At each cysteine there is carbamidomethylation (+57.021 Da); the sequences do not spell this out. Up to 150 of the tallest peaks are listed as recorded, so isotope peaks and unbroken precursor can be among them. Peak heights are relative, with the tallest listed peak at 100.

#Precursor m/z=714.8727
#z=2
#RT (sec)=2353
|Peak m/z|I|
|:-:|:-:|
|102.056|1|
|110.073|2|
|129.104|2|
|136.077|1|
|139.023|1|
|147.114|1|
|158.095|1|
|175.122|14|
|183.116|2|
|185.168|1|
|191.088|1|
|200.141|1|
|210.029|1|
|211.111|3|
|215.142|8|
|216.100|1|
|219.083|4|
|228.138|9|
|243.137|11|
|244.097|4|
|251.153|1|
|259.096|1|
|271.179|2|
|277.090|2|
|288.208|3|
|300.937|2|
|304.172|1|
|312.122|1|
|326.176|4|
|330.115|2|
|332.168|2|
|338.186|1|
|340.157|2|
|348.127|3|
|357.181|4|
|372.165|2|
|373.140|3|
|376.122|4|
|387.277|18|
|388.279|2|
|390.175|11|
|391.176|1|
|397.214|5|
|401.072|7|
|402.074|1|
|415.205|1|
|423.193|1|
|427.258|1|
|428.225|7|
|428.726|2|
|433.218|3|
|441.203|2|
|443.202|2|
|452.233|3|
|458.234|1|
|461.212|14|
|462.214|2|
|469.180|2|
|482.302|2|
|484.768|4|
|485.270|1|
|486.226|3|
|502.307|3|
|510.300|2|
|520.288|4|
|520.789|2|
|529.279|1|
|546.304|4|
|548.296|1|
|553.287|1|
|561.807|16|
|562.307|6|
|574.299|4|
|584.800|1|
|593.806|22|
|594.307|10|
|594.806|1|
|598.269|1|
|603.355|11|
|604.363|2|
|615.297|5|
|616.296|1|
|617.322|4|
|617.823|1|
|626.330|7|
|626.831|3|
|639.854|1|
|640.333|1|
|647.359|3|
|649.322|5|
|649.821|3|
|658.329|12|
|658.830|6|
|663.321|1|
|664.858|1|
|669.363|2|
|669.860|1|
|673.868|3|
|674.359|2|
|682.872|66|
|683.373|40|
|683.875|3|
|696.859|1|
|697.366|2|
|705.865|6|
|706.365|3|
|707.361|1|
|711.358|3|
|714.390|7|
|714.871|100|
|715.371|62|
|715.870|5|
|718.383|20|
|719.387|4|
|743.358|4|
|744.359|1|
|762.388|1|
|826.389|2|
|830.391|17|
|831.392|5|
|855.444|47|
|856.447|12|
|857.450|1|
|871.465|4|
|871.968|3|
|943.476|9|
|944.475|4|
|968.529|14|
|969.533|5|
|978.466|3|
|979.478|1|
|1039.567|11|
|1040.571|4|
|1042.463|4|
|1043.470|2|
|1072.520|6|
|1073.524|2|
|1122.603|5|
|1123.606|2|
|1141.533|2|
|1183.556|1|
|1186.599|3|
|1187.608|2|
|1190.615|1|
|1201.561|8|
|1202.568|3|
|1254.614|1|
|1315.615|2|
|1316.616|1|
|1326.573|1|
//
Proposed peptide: IEM(ox)ALHDTDVLR
Certainty: high, 99%
Elemental formula: C60H101N17O21S; Precursor error: +16.1 ppm; Explained intensity: 79%; Backbone bonds with an ion: 11 of 11; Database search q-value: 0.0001; Neutral mass: 1427.731 Da
Identified fragments:
| m/z | ion |
|---|---|
| 714.871 | parent^2+ |
| 682.872 | parent-64^2+ |
| 715.371 | parent^2+ isotope |
| 855.444 | y7 |
| 683.373 | parent-64^2+ isotope |
| 593.806 | y10^2+ |
| 718.383 | y6 |
| 387.277 | y3 |
| 561.807 | y10-64^2+ |
| 968.529 | y8 |
| 461.212 | b4 |
| 175.122 | y1 |
| 856.447 | y7 isotope |
| 658.329 | y11^2+ |
| 390.175 | b3 |
| 243.137 | b2 |
| 603.355 | y5 |
| 1039.567 | y9 |
| 594.307 | y10^2+ isotope |
| 215.142 | a2 |
| 428.225 | y7^2+ |
| 626.330 | y11-64^2+ |
| 658.830 | y11^2+ isotope |
| 562.307 | y10-64^2+ isotope |
| 705.865 | parent-18^2+ |
| 715.870 | parent^2+ 2nd isotope |
| 1122.603 | y10-64 |
| 969.533 | y8 isotope |
| 397.214 | b4-64 |
| 649.322 | y11-18^2+ |
| 1042.463 | b9 |
| 484.768 | y8^2+ |
| 1040.571 | y9 isotope |
| 219.083 | M(ox)A internal |
| 719.387 | y6 isotope |
| 520.288 | y9^2+ |
| 574.299 | b5 |
| 546.304 | a5 |
| 326.176 | b3-64 |
| 711.358 | b6 |
| 683.875 | parent-64^2+ 2nd isotope |
| 288.208 | y2 |
| 978.466 | b9-64 |
| 1186.599 | y10 |
| 706.365 | parent-18^2+ isotope |
| 647.359 | b6-64 |
| 348.127 | EM(ox)A internal |
| 433.218 | a4 |
| 649.821 | y11-18^2+ isotope |
| 626.831 | y11-64^2+ isotope |
| 502.307 | y4 |
| 510.300 | b5-64 |
| 1123.606 | y10-64 isotope |
| 826.389 | b7 |
| 1141.533 | b10 |
| 110.073 | imm(H) |
| 330.115 | EM(ox)A-18 internal |
| 332.168 | M(ox)AL internal |
| 388.279 | y3 isotope |
| 604.363 | y5 isotope |
| 428.726 | y7^2+ isotope |
| 520.789 | y9^2+ isotope |
| 1043.470 | b9 isotope |
| 277.090 | EM(ox) internal |
| 1187.608 | y10 isotope |
| 462.214 | b4 isotope |
| 372.165 | b3-18 |
| 271.179 | y2-17 |
| 443.202 | b4-18 |
| 1254.614 | b11 |
| 762.388 | b7-64 |
| 191.088 | M(ox)A-28 internal |
| 102.056 | imm(E) |
| 485.270 | y8^2+ isotope |
| 391.176 | b3 isotope |
| 158.095 | y1-17 |
| 1190.615 | b11-64 |
| 584.800 | y10-18^2+ |
| 979.478 | b9-64 isotope |
| 594.806 | y10^2+ 2nd isotope |
| 857.450 | y7 2nd isotope |
| 251.153 | LH internal |
Another precursor seems to contribute: INEELSQYNYR (2+), giving b2 228.138, y2 338.186, b3 357.181, y3 452.233, b4 486.226, y4 615.297, y5 743.358, y6 830.391, y7 943.476, y8 1072.520, y9 1201.561, y10 1315.615

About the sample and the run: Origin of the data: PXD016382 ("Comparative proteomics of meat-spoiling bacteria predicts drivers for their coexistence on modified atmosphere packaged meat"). The sample: material: bacterial cells; medium: meat simulation medium; time: exponential growth phase. Protease for the digest: trypsin. Mass spectrometer: Q Exactive HF-X. Fragmentation method: HCD.